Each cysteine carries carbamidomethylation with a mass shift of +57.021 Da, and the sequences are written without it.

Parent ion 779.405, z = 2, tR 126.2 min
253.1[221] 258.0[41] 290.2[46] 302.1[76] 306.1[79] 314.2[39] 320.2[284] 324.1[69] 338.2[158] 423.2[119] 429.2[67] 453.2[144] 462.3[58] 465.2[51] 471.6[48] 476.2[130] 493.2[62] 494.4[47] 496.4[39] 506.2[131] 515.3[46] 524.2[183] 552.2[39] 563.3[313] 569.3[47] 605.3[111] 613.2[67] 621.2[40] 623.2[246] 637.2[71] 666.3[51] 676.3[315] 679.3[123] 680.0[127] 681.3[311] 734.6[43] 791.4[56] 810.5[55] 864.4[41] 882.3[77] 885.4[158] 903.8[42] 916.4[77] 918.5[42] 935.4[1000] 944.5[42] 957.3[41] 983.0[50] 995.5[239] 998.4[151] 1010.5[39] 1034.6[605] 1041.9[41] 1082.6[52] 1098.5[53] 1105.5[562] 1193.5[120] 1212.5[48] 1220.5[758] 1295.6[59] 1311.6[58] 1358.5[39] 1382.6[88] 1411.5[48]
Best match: SIHDAVCVISETVK (almost certain)
Formula: C66H112N18O23S; Bonds covered: 8 of 13; Organism: Leishmania donovani; Measured neutral mass: 1556.795 Da
Fragment assignments:
b3-18 320.2
b3 338.2
b4 453.2
y4 476.2
b5-18 506.2
b5 524.2
y5 563.3
b6-18 605.3
b6 623.2
y6 676.3
y12^2 679.3
b8-18 864.4
b8 882.3
y8-17 918.5
y8 935.4
b9 995.5
y9 1034.6
b10 1082.6
y10 1105.5
b11-18 1193.5
y11 1220.5

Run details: Organism: Leishmania donovani. Sample conditions: strain: HU3; material: promastigote cells; time: mid-logarithmic growth phase; medium: RPMI with 10% fetal bovine serum and hemin. Proteolytic enzyme: trypsin. Instrument: LTQ Orbitrap Velos. MS2 resolution: low (0.5 m/z tolerance).